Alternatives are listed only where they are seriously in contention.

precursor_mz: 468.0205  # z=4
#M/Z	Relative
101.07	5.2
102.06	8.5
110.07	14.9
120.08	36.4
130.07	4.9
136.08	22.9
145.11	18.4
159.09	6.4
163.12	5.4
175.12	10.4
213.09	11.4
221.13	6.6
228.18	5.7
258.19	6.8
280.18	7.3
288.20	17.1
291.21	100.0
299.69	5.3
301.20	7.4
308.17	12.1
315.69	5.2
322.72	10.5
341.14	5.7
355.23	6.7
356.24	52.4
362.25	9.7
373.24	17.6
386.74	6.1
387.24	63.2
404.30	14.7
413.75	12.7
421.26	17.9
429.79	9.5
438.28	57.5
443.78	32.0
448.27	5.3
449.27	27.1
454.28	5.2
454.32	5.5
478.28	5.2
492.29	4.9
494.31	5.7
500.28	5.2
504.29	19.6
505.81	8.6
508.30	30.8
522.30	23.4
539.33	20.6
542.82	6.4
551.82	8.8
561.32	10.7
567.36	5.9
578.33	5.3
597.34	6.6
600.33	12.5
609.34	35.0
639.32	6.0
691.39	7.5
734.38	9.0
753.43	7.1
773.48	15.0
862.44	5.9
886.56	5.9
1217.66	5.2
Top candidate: [iTRAQ4plex]-K[iTRAQ4plex]LNELESDLTFK[iTRAQ4plex]
Certainty: 0.99
Other contenders: none in contention
Modifications: an iTRAQ 4-plex tag on the N-terminus, an iTRAQ 4-plex tag on K1 and an iTRAQ 4-plex tag on K12
Molecular formula: C76[13C]9H141N18[15N]3O25
Calculated mass: 1868.0620 Da
Mass error: -4.9 ppm
Explained intensity: 53%
Bond coverage: 9 of 11
Protein match: Pyridoxal-dependent decarboxylase domain-containing protein 1 (Pdxdc1, Q99K01)
Residues: 551-562
Protein's organism: Mus musculus
Precursor neutral mass: 1868.053 Da
Peak identities:
m/z 102.06: imm E
m/z 120.08: imm F
m/z 145.11: tag ion
m/z 291.21: y1
m/z 322.72: b3^2+
m/z 387.24: b4^2+
m/z 421.26: y2-NH3
m/z 438.28: y2
m/z 443.78: b5^2+
m/z 508.30: b6^2+
m/z 522.30: y3-NH3
m/z 539.33: y3
m/z 542.82: b7-H2O^2+
m/z 551.82: b7^2+
m/z 600.33: b8-H2O^2+
m/z 609.34: b8^2+
m/z 773.48: b4
m/z 886.56: b5
m/z 1217.66: b8

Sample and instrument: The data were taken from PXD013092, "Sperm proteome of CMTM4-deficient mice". In terms of species, the sample is from Mus musculus. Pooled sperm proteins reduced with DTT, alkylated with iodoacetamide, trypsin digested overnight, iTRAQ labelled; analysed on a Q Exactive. Sample details: material: sperm; itraq mix: Cmtm4 knockout and wild type. The sample was digested using trypsin. Instrument used: Q Exactive.